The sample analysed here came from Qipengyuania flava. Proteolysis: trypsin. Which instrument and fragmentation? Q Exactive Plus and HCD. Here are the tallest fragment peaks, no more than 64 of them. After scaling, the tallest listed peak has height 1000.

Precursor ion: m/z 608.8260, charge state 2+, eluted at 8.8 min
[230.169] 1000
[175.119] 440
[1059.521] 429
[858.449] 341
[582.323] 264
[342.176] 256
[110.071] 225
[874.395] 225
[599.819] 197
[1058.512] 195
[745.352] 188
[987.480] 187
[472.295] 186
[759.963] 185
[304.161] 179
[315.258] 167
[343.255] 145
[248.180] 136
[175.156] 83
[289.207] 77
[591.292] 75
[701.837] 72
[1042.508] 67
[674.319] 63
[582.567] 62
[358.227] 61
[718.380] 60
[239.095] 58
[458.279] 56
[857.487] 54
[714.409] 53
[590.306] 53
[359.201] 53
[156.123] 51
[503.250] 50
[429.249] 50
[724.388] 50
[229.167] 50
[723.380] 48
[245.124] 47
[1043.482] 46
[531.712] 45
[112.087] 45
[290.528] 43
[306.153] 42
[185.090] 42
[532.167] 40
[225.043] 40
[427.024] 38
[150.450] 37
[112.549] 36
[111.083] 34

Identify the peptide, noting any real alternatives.
(tmt)-LEAGNGSPSR (prob. 99%)

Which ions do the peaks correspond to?
112.087 (Imm-R-17), 175.119 (y1), 230.169 (tag ion), 245.124 (y2-17), 315.258 (a1), 342.176 (y3-17), 343.255 (b1), 359.201 (y3), 472.295 (b2), 503.250 (y5), 599.819 (p-18^2+), 674.319 (y7), 745.352 (y8), 858.449 (b7), 874.395 (y9)

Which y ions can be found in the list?
y1, y3, y5, y7, y8 and y9.